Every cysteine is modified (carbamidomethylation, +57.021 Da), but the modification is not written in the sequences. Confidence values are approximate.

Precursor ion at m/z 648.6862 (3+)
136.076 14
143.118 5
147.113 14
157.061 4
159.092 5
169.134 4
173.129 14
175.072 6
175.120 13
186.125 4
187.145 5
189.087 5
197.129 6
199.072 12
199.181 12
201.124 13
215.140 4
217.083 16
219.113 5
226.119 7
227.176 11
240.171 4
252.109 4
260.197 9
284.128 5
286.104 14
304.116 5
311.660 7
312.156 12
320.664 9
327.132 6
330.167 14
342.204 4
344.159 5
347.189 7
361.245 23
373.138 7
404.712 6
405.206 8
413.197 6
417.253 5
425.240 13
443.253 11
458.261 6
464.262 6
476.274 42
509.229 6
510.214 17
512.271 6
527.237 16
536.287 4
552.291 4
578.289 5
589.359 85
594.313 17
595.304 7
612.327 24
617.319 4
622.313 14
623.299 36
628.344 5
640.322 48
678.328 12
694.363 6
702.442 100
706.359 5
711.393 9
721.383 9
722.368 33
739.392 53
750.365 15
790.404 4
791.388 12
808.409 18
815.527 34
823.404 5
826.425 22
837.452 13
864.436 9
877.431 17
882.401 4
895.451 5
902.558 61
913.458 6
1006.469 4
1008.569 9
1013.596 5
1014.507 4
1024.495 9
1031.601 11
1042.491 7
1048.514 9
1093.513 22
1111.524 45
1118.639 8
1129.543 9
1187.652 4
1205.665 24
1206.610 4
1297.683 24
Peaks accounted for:
147.11,y1
157.06,int. SS-18
173.13,int. SL-28
175.07,int. SS
187.15,int. TL-28
189.09,int. SE-28
197.13,int. TL-18
199.07,int. SE-18
199.18,int. LL-28
201.12,int. SL
215.14,int. TL
217.08,int. SE
227.18,int. LL
252.11,int. HN
260.20,y2
286.10,int. SSE-18
304.12,int. SSE
311.66,b5-18^2
312.16,int. ESL-18
320.66,b5^2
330.17,int. ESL
342.20,int. LID
361.25,y3
404.71,b7-18^2
405.21,b7-17^2
413.20,b3
443.25,int. ESLL
458.26,y4-18
464.26,int. HNLV
476.27,y4
509.23,b4-18
510.21,b4-17
527.24,b4
589.36,y5
612.33,a5
622.31,b5-18
623.30,b5-17
640.32,b5
702.44,y6
711.39,a6
721.38,b6-18
722.37,b6-17
739.39,b6
808.41,b7-18
815.53,y7
826.43,b7
895.45,b8-18
902.56,y8
913.46,b8
1013.60,y9-18
1014.51,a9
1024.50,b9-18
1031.60,y9
1042.49,b9
1111.52,b10-18
1118.64,y10
1187.65,y11-18
1205.67,y11
Best match: QFHNLVSSESLLIDTLK (confidence 0.99)
Modified residues: none | Calculated monoisotopic mass: 1943.0364 Da | Mass error: +0.2 ppm | Explained intensity: 75% | Bonds covered: 14 of 16 | Organism: Enterobacter cloacae | Observed mass: 1943.037 Da | Order taken from the database: Q1-H3

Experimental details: The sample was prepared from Enterobacter cloacae. Experimental condition: strain: ATCC 23355; material: cell lysate; extract: streptavidin enrichment of click-labelled proteins. Proteins were digested with trypsin. The data come from Q Exactive Plus. Peaks come from MaxQuant's processed lists, in which most multiply charged fragments are given as 1+.